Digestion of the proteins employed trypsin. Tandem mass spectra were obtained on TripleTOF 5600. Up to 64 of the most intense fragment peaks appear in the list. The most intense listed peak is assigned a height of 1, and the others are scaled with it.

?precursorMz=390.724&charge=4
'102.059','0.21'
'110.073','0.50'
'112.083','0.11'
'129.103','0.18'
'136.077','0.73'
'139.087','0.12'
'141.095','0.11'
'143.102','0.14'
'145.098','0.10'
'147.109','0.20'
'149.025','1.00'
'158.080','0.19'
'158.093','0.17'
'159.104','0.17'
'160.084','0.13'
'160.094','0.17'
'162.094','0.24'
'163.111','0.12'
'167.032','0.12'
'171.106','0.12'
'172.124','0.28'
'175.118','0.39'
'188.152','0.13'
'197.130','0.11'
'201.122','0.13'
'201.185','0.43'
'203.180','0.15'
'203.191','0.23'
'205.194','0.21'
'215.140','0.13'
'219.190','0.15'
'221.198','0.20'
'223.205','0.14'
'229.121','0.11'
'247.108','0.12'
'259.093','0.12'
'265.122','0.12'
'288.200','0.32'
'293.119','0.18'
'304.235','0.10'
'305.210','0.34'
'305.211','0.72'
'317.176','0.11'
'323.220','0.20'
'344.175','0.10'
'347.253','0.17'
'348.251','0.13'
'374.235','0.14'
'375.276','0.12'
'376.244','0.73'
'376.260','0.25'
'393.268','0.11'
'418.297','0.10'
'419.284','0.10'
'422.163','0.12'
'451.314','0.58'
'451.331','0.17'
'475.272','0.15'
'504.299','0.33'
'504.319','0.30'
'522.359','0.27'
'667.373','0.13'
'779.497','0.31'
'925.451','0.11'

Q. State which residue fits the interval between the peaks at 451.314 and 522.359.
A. Subtraction gives 71.045, which matches the residue mass of alanine (A) (71.037).

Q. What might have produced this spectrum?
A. {"[iTRAQ8plex]-AQYEELAK[iTRAQ8plex]": "confident"}

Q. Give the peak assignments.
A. {"136.08": "Y immonium", "305.21": "cleaved tag", "348.25": "a1", "374.24": "y4-NH3^2", "376.24": "b1", "451.31": "y1", "504.30": "b2", "522.36": "y2", "667.37": "b3", "925.45": "b5"}

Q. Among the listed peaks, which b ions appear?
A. b1, b2, b3 and b5.

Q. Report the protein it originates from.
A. IF rod domain-containing protein (KRT18, A0ABI8AM73), residues 254 to 261; it is shared, with other genes numbering 1.

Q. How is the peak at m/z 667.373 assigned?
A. The peak at m/z 667.373 belongs to b3, i.e. the first 3 residues (AQY), charge 1+.